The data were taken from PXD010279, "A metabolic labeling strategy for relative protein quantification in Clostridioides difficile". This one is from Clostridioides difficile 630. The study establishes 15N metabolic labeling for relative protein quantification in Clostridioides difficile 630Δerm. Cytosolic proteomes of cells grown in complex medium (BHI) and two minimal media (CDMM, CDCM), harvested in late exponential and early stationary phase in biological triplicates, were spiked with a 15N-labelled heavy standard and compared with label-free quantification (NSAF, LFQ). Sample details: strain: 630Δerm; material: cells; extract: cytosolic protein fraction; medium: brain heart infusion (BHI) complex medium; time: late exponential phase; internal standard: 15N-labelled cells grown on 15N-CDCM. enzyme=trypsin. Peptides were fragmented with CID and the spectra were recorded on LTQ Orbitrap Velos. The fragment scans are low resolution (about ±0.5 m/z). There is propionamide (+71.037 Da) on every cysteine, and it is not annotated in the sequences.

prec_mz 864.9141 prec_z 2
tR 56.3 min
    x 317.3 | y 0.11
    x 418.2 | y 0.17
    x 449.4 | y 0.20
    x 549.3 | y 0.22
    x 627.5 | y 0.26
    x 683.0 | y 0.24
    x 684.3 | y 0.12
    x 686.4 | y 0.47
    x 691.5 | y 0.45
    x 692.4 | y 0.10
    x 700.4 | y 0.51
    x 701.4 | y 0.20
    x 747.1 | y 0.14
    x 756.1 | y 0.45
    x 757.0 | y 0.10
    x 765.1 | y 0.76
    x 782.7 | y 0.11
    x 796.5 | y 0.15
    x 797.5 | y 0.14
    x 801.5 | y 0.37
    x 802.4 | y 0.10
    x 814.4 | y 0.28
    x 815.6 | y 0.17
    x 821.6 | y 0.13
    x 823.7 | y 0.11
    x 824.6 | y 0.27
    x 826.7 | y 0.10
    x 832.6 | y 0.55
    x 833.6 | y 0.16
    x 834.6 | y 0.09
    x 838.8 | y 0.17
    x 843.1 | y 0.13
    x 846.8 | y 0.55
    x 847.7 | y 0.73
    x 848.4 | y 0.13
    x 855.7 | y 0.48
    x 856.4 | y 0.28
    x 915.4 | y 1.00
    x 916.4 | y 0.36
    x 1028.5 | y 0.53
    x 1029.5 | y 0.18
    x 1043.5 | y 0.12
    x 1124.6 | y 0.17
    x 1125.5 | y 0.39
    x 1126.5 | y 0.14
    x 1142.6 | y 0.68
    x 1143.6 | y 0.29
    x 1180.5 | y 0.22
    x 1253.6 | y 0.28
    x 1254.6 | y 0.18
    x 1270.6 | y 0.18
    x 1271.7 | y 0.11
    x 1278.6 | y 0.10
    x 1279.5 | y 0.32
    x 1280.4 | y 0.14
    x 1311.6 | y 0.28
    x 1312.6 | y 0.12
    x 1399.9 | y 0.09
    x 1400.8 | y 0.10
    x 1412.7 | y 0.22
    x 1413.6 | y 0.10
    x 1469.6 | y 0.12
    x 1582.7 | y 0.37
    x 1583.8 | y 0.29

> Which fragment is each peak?
y3 (317.3); y4 (418.2); y5 (549.3); y6 (686.4); y7 (801.5); y8 (915.4); y9 (1028.5); y10 (1142.6); y11 (1270.6); y12^2+ (700.4); y13^2+ (765.1); y14^2+ (821.6); b7 (814.4); b9 (1043.5); b10 (1180.5); b11 (1311.6); b12 (1412.7); b13 (1469.6); b14 (1582.7); y8-H2O^2+ (449.4); y10-H2O (1124.6); y10-NH3 (1125.5); y11-NH3 (1253.6); b6-NH3 (684.3); b7-H2O (796.5); parent-H2O^2+ (855.7); y7 isotope (802.4); b7 isotope (815.6); y8 isotope (916.4); y9 isotope (1029.5); y10-NH3 isotope (1126.5); y10 isotope (1143.6); y11-NH3 isotope (1254.6); y11 isotope (1271.7); b11 isotope (1312.6); b12 isotope (1413.6); b14 isotope (1583.8)

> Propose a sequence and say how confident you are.
SLEEQNLNDHMTGIK (confidence 99%)

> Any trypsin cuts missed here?
No missed sites.